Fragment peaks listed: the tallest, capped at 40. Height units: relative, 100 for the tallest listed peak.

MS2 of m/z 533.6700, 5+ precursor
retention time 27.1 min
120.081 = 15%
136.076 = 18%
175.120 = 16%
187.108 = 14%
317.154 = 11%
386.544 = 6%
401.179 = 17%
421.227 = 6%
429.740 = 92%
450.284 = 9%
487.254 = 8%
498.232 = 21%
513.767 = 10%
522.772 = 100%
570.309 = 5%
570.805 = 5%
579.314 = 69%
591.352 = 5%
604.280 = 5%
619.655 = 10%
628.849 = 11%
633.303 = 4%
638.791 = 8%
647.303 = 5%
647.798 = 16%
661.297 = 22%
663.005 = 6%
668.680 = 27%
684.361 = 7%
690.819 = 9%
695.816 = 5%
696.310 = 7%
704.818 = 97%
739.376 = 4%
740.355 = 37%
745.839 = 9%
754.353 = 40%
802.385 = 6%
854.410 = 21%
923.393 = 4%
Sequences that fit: {"DREPYFDRQSNVIADHRDFKR": "very strong, 99%"}
Elemental formula: C115H174N38O36; Mass error: +6.9 ppm; Share of listed intensity explained: 85%; Source protein: YLP motif-containing protein 1 (YLPM1, P49750); Protein positions: 1691-1711; Measured neutral mass: 2663.314 Da
Annotated peaks: 175.120 (y_1), 450.284 (y_3), 429.740 (y_6++), 487.254 (y_7++), 522.772 (y_8++), 579.314 (y_9++), 386.544 (y_9+++), 628.849 (y_10++), 619.655 (y_15+++), 668.680 (y_16+++), 401.179 (b_3), 498.232 (b_4), 661.297 (b_5), 923.393 (b_7), 604.280 (b_9++), 647.798 (b_10++), 704.818 (b_11++), 754.353 (b_12++), 421.227 (y_6-NH3++), 513.767 (y_8-H2O++), 570.309 (y_9-H2O++), 570.805 (y_9-NH3++), 638.791 (b_10-H2O++), 695.816 (b_11-H2O++), 696.310 (b_11-NH3++), 745.839 (b_12-NH3++), 802.385 (b_13-NH3++), 633.303 (a_5), 120.081 (immonium F), 136.076 (immonium Y)

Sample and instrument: Sample origin: Homo sapiens. The digesting enzyme was trypsin. Note that fragmentation was by HCD.